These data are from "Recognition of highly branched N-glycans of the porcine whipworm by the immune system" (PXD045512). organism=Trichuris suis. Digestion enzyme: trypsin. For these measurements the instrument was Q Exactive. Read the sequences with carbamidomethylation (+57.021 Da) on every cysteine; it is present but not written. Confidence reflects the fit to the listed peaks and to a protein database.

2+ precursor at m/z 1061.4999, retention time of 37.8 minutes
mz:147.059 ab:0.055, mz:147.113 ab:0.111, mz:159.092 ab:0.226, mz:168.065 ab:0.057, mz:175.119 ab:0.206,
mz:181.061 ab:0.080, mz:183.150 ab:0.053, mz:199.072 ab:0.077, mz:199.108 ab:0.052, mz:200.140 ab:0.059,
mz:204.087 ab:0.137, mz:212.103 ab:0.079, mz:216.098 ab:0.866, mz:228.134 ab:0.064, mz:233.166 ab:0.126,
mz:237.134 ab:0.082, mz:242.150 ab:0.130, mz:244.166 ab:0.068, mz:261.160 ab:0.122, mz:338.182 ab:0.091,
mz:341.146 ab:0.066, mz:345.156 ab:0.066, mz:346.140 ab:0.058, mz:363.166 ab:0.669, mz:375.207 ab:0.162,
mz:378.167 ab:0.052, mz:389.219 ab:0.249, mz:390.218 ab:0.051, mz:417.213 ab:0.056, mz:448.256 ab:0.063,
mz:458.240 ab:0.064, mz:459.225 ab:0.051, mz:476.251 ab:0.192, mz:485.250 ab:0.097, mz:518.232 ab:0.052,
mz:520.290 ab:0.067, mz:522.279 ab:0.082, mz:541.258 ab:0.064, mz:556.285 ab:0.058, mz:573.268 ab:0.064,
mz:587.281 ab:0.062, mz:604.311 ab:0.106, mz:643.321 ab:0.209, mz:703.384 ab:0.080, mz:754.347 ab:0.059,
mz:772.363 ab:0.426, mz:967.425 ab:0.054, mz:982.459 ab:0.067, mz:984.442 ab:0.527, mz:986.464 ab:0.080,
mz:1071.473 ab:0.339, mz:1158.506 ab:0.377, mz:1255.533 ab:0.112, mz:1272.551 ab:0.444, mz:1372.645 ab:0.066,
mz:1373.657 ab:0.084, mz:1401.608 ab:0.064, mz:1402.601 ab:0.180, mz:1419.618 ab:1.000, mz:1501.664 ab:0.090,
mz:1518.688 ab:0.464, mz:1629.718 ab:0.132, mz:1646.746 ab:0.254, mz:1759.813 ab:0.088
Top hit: SQFLQVFNSSPDESAFYR, 0.99
Chemical formula: C96H136N24O31
Calculated mass: 2120.9803 Da
Precursor mass error: +2.3 ppm
Share of listed intensity explained: 80%
Measured neutral mass: 2120.985 Da
Annotated peaks: 175.12 -> y1, 199.07 -> b2-NH3, 200.14 -> int(QV-CO), 216.10 -> b2, 228.13 -> int(QV), 233.17 -> int(FL-CO), 242.15 -> int(LQ), 261.16 -> int(FL), 338.18 -> y2, 345.16 -> b3-H2O, 346.14 -> b3-NH3, 363.17 -> b3, 389.22 -> int(QFL), 448.26 -> a4, 458.24 -> b4-H2O, 459.23 -> b4-NH3, 476.25 -> b4, 485.25 -> y3, 556.29 -> y4, 587.28 -> b5-NH3, 604.31 -> b5, 643.32 -> y5, 703.38 -> b6, 754.35 -> y6-H2O, 772.36 -> y6, 967.43 -> y8-NH3, 984.44 -> y8, 1071.47 -> y9, 1158.51 -> y10, 1255.53 -> y11-NH3, 1272.55 -> y11, 1401.61 -> y12-H2O, 1402.60 -> y12-NH3, 1419.62 -> y12, 1501.66 -> y13-NH3, 1518.69 -> y13, 1629.72 -> y14-NH3, 1646.75 -> y14